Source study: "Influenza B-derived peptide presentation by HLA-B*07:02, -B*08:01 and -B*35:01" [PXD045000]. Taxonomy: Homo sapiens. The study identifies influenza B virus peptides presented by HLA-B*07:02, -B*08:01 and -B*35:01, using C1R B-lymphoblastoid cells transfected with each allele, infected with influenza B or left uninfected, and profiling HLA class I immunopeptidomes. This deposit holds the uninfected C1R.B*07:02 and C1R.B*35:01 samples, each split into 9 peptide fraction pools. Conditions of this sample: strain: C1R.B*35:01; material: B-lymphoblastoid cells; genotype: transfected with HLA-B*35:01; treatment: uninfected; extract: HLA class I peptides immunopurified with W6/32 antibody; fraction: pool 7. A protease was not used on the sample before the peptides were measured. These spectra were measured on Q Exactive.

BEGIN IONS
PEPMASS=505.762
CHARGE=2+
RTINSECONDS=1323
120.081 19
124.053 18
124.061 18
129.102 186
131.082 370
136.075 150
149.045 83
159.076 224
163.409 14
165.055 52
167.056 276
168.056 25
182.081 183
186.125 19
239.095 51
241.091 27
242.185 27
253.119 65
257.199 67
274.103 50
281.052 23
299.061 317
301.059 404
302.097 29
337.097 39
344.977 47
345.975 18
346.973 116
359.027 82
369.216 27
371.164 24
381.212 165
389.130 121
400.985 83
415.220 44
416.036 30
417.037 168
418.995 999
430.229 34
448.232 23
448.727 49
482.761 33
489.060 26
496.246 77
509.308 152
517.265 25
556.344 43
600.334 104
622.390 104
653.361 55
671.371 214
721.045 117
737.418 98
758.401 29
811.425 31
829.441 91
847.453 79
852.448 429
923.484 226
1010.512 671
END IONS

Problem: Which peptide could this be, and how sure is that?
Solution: SADDIKKAY (prob. 99%)

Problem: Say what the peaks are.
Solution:
a(2) 131.08
imm Y 136.08
b(2) 159.08
y(1) 182.08
y(2) 253.12
b(3) 274.10
internal ADD 302.10
y(6)^2 369.22
y(3) 381.21
b(4) 389.13
b(8)^2 415.22
y(4) 509.31
y(5) 622.39
y(6) 737.42
b(7) 758.40
b(8)-18 811.43
b(8) 829.44
y(7) 852.45
y(8) 923.48
precursor 1010.51